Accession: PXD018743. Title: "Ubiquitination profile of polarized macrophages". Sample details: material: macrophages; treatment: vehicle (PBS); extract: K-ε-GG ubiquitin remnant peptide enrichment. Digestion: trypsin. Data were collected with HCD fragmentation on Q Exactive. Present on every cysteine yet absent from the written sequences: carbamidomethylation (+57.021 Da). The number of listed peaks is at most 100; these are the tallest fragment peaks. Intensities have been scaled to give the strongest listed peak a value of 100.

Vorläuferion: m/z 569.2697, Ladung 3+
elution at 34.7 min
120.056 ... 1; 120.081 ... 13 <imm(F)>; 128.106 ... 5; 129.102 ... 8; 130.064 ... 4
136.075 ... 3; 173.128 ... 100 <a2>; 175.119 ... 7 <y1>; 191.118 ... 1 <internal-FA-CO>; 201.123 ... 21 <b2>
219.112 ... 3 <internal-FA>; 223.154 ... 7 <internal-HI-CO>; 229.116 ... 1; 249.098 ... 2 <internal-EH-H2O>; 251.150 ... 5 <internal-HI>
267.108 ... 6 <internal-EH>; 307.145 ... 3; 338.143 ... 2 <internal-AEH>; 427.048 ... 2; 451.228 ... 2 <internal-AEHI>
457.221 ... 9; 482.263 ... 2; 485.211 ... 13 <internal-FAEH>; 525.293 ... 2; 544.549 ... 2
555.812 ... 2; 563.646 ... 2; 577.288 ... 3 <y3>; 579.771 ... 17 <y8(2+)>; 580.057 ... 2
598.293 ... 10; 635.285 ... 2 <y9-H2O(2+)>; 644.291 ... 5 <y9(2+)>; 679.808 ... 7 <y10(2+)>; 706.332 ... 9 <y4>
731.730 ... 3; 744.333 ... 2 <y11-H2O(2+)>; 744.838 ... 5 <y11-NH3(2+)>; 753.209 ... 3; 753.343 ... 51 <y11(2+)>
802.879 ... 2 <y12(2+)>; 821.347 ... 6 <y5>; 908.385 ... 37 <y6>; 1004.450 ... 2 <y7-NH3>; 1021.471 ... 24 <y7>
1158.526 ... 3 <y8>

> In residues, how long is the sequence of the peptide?
The peptide has 13 residues.

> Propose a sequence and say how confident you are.
TVFAEHISDECK[GG]R, 0.99

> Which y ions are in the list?
y1, y3, y4, y5, y6, y7, y8, y9, y10, y11 and y12.

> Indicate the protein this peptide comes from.
Large ribosomal subunit protein uL3 (Rpl3, P27659), residues 104 to 116.

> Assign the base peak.
For m/z 173.128, the assignment is a2: the first 2 residues (TV), charge 1+, minus CO.